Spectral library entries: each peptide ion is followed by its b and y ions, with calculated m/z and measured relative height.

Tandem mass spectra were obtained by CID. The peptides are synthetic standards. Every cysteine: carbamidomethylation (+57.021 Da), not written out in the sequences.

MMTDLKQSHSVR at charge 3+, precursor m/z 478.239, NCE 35
175.12 2 y1
181.11 1 y3^2+
249.64 2 y4^2+
263.09 12 b2
274.19 2 y2
293.16 1 y5^2+
357.19 4 y6^2+
361.22 6 y3
364.14 3 b3
421.24 10 y7^2+
424.70 1 b7^2+
479.16 1 b4
498.28 4 y4
535.29 9 y9^2+
536.75 4 b9^2+
580.27 4 b10^2+
585.81 100 y10^2+
592.25 3 b5
629.80 1 b11^2+
651.34 62 y11^2+
713.37 8 y6
720.34 1 b6
841.46 1 y7
848.40 1 b7
935.43 1 b8
954.55 1 y8

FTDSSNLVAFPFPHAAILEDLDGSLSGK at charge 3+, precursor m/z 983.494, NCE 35
291.17 1 y3
332.17 1 y7^2+
364.15 1 b3
404.25 1 y4
446.22 1 y9^2+
451.18 1 b4
491.28 1 y5
538.21 1 b5
548.30 5 y6
567.29 1 y11^2+
652.26 2 b6
659.35 1 y13^2+
663.33 3 y7
763.40 2 y15^2+
765.34 4 b7
776.41 4 y8
780.88 1 b14^2+
811.92 18 y16^2+
816.40 1 b15^2+
851.91 2 b16^2+
864.41 8 b8
885.46 5 y17^2+
891.44 5 y9
908.46 4 b17^2+
933.98 100 y18^2+
935.45 26 b9
1007.52 75 y19^2+
1020.48 7 y10
1029.52 3 b19^2+
1043.04 98 y20^2+
1082.52 11 b10
1087.03 1 b20^2+
1092.57 62 y21^2+
1133.57 8 y11
1143.58 2 b21^2+
1179.57 1 b11
1201.09 3 b22^2+
1229.60 1 b23^2+
1246.65 4 y12
1273.12 1 b24^2+
1317.69 4 y13
1326.64 2 b12
1350.68 18 y26^2+
1373.17 2 b26^2+
1388.73 2 y14
1401.20 1 y27^2+
1423.69 1 b13
1525.79 1 y15
1560.75 1 b14
1622.84 2 y16
1702.82 1 b16
1769.91 1 y17
1815.91 1 b17
1866.96 1 y18
1928.99 1 b18

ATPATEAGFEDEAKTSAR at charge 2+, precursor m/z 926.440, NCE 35
270.14 1 b3
333.19 1 y3
341.18 1 b4
434.24 5 y4
442.23 1 b5
562.33 4 y5
571.27 1 b6
577.28 1 y10^2+
605.79 1 y11^2+
633.37 5 y6
641.31 2 y12^2+
642.31 2 b7
699.33 1 b8
705.83 2 y13^2+
756.35 7 y14^2+
762.41 11 y7
791.87 2 y15^2+
840.40 100 y16^2+
846.40 2 b9
877.44 8 y8
890.92 3 y17^2+
975.44 1 b10
1006.48 10 y9
1090.47 2 b11
1153.55 7 y10
1210.57 22 y11
1219.51 1 b12
1281.61 14 y12
1290.55 1 b13
1410.65 4 y13
1418.64 1 b14
1511.70 2 y14
1519.69 1 b15
1582.73 1 y15
1606.72 1 b16
1677.76 1 b17
1679.79 1 y16

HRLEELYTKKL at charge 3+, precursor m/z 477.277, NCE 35
204.13 3 b3^2+
245.17 3 y4^2+
260.20 18 y2
268.65 9 b4^2+
294.17 6 b2
326.71 12 y5^2+
333.17 33 b5^2+
383.25 53 y6^2+
388.29 6 y3
389.71 57 b6^2+
407.25 3 b3
447.77 10 y7^2+
471.25 100 b7^2+
489.34 17 y4
521.77 13 b8^2+
536.29 11 b4
585.82 19 b9^2+
646.88 2 y10^2+
649.86 30 b10^2+
652.40 21 y5
665.34 16 b5
765.49 5 y6
778.42 15 b6
894.53 1 y7
941.48 4 b7
1042.53 6 b8

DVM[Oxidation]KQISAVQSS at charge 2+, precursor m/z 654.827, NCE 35
193.08 1 y2
215.10 1 b2
321.14 33 y3
362.14 3 b3
366.19 1 b6^2+
409.71 1 b7^2+
420.21 20 y4
445.23 7 b8^2+
474.26 2 y9^2+
490.23 4 b4
491.25 11 y5
494.76 28 b9^2+
547.78 13 y10^2+
558.79 35 b10^2+
578.28 52 y6
597.31 1 y11^2+
602.31 69 b11^2+
618.29 7 b5
691.36 6 y7
731.38 85 b6
818.41 25 b7
819.42 13 y8
889.44 60 b8
947.52 5 y9
988.51 100 b9
1094.55 2 y10
1116.57 14 b10
1193.62 1 y11